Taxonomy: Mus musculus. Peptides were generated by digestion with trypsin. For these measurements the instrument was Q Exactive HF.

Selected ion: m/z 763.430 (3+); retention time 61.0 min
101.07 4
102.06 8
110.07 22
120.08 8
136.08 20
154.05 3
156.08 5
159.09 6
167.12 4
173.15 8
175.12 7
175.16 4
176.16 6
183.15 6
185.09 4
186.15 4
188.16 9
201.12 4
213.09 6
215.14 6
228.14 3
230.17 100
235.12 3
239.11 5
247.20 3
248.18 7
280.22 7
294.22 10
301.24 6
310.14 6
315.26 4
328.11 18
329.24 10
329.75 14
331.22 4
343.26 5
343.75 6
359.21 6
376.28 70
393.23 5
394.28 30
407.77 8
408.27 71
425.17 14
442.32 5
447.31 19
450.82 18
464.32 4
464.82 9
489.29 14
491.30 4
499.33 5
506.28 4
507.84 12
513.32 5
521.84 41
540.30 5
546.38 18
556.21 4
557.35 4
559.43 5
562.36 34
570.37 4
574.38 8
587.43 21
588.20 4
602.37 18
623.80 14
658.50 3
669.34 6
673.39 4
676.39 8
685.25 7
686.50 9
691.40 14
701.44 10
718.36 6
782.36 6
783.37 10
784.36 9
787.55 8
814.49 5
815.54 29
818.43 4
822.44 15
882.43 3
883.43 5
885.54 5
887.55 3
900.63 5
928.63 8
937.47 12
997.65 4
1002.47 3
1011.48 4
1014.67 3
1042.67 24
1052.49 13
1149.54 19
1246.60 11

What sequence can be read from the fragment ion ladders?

The precursor's neutral mass is 2287.268 Da, given m/z 763.430 and charge 3+.

y ladder, read from the C-terminal end, beginning with water plus a proton (19.018):
y1 376.28: +357.26 = K(+229.16)
y2 562.36: +186.08 = W
y3 691.40: +129.04 = E
y4 822.44: +131.04 = M
y5 937.47: +115.03 = D
y6 1052.49: +115.02 = D
y7 1149.54: +97.05 = P
y8 1246.60: +97.06 = P
Last y ion to whole peptide (MH+): 1041.68 = residues not identified by this step

b ladder (N-terminus first), start = proton (1.007):
b1 587.43: +586.42 = K(+229.16) with the terminal +229.16
b2 686.50: +99.07 = V
b3 815.54: +129.04 = E
b4 928.63: +113.09 = L/I
b5 1042.67: +114.04 = N

The peptide comes out as [+229.1629]-K[+229.1629]VEINPPDDMEWK[+229.1629], calculated mass 2287.249 Da. The steps do not tell L from I, so the letters chosen there are not shown by the ladders.

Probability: 99%
Assigned peaks: 102.06: Imm-E; 159.09: Imm-W; 185.09: PD-28 internal; 213.09: PD internal; 228.14: IN internal; 230.17: intact tag; 294.22: b1^2; 310.14: PPD internal; 328.11: PDD internal; 343.75: b2^2; 376.28: y1; 408.27: b3^2; 425.17: PPDD internal; 464.82: b4^2; 513.32: b5-17^2; 521.84: b5^2; 556.21: PPDDM internal; 559.43: a1; 562.36: y2; 570.37: b6^2; 587.43: b1; 588.20: PDDME internal; 623.80: y8^2; 658.50: a2; 673.39: y3-18; 685.25: PPDDME internal; 686.50: b2; 691.40: y3; 787.55: a3; 815.54: b3; 822.44: y4; 900.63: a4; 928.63: b4; 937.47: y5; 1014.67: a5; 1042.67: b5; 1052.49: y6; 1149.54: y7; 1246.60: y8